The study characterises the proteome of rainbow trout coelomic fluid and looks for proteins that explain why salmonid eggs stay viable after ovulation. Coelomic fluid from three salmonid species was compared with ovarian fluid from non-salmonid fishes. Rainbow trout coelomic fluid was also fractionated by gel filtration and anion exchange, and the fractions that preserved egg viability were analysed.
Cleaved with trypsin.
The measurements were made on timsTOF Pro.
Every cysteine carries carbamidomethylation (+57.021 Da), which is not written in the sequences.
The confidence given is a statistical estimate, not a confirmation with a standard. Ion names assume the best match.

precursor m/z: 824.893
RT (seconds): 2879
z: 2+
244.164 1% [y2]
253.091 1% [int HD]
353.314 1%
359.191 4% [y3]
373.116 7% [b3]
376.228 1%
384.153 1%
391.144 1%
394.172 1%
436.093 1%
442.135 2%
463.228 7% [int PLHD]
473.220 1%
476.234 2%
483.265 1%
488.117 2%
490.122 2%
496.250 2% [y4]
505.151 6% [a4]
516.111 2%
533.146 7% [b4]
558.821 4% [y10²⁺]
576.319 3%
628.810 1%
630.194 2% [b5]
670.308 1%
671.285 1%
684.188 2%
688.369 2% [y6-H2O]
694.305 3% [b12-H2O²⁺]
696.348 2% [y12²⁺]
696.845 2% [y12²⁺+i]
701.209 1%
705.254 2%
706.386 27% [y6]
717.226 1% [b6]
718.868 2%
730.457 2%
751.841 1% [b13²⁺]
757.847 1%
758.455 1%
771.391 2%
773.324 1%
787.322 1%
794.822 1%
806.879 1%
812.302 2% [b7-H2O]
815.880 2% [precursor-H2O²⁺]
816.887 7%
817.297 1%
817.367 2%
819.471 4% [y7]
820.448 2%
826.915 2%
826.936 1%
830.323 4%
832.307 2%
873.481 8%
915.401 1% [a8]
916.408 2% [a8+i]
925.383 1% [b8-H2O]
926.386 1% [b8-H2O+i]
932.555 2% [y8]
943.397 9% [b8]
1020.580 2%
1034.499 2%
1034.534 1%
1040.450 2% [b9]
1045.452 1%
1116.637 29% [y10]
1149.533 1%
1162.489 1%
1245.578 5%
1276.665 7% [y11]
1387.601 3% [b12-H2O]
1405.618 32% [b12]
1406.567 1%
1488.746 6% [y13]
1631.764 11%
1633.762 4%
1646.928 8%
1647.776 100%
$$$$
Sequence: CPDCPSLLPLHDPK
Probability: 99%
PTMs: only the fixed ones; Molecular formula: C71H113N19O22S2; Monoisotopic mass: 1647.7749 Da; Explained intensity: 47%; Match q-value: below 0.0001; Observed mass: 1647.771 Da